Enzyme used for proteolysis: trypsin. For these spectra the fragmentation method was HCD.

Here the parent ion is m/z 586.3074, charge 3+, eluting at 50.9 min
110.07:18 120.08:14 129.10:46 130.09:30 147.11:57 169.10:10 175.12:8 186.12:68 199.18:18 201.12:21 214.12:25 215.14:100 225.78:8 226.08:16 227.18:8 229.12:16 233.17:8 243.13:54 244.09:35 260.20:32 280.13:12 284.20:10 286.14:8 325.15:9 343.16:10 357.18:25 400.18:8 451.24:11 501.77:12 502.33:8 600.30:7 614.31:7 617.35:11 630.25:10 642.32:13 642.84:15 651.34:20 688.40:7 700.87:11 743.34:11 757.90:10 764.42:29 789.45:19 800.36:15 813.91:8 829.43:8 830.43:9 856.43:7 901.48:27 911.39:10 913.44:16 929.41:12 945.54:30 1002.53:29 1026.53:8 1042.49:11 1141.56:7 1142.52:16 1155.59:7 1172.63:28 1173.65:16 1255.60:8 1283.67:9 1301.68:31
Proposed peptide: IENVEGLTHFDEILK
P(correct): 99%
Modifications: none; Theoretical neutral mass: 1755.9043 Da; Backbone bonds with an ion: 12 of 14
Annotated peaks:
110.07: immonium H
120.08: immonium F
129.10: y1-H2O
130.09: y1-NH3
147.11: y1
186.12: int. NV-CO
201.12: int. VE-CO
214.12: int. NV
215.14: a2
226.08: int. EN-H2O
229.12: int. VE
243.13: b2
244.09: int. EN
260.20: y2
286.14: int. VEG
325.15: int. ENV-H2O
343.16: int. ENV
357.18: b3
451.24: y7++
501.77: y8++
502.33: y4
617.35: y5
642.32: b6
651.34: y11++
700.87: y12++
757.90: y13++
764.42: y6
813.91: y14-NH3++
901.48: y7
1002.53: y8
1155.59: y10-NH3
1172.63: y10
1255.60: b11
1283.67: y11-H2O
1301.68: y11
Further peaks fit a co-eluting peptide: LLGVTSLDVVR [z=2] - y1 175.12, b2 227.18, b3 284.20, y6 688.40, y7 789.45, y9 945.54